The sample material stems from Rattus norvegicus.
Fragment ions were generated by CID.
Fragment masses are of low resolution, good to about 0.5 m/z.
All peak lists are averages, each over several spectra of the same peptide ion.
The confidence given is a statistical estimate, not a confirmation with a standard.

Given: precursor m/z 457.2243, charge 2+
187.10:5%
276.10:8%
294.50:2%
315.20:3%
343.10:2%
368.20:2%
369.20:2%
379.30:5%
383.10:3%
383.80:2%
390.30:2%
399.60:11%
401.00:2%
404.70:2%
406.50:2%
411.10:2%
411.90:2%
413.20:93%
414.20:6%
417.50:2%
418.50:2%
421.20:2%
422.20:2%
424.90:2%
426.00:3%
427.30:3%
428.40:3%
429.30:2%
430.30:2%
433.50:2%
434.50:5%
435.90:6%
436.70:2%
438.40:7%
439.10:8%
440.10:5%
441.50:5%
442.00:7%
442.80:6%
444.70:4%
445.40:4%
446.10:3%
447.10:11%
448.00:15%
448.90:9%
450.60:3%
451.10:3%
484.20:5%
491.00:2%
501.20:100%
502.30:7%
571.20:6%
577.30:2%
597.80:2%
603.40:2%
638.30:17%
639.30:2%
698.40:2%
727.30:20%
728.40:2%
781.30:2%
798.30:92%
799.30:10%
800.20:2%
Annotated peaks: 187.10 (y2+ +AP); 413.20 (y4+ +PE); 638.30 (y7+ +PGA); 276.10 (b2+ +FQ); 501.20 (b5+ +PGA); 727.30 (b7+ +PE); 798.30 (b8+ +A); 448.00 (precursor-H2O++); 414.20 (y4+ isotope); 502.30 (b5+ isotope); 639.30 (y7+ isotope); 728.40 (b7+ isotope); 799.30 (b8+ isotope)
Proposed peptide: FQPGAPEAP
Assignment confidence: almost certain
Mods: none | Chemical formula: C42H60N10O13 | Bond coverage: 4 of 8 | Taxon: Rattus norvegicus | Residues the ladder does not order: F1-Q2, P3-A5, P6-E7